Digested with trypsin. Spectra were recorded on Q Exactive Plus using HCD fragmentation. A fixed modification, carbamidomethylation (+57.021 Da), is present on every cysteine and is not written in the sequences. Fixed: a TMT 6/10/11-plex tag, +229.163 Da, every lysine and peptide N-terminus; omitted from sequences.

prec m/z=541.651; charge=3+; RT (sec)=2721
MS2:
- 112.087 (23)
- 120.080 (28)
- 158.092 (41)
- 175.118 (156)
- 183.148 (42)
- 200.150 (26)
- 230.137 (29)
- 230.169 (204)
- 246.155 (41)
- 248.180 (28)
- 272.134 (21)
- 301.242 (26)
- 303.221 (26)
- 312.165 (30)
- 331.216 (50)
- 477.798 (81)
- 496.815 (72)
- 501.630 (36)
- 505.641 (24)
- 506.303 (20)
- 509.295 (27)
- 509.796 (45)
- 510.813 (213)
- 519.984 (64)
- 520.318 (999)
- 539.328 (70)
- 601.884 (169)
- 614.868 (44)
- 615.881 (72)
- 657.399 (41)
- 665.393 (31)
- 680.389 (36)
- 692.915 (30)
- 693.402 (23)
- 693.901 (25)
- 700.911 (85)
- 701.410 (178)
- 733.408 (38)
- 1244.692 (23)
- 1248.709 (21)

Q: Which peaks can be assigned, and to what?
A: precursor-CH4SO+++ 520.318; b5++ 510.813; tag ion 230.169; y1 175.118; b7++ 615.881; y5-CH4SO 539.328; b1 331.216; y1-NH3 158.092; y2 246.155; b8-H2O++ 680.389; imm. F 120.080; a1 303.221; imm. R-NH3 112.087

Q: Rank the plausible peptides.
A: TFQGKPIM(+15.99)AR
Chance of being right: 99%

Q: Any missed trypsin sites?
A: None were missed.

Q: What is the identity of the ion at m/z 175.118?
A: The ion y1 accounts for m/z 175.118: the last residue (R), charge 1+.

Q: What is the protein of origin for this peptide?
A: La-related protein 4 (Larp4, Q8BWW4), residues 257 to 266.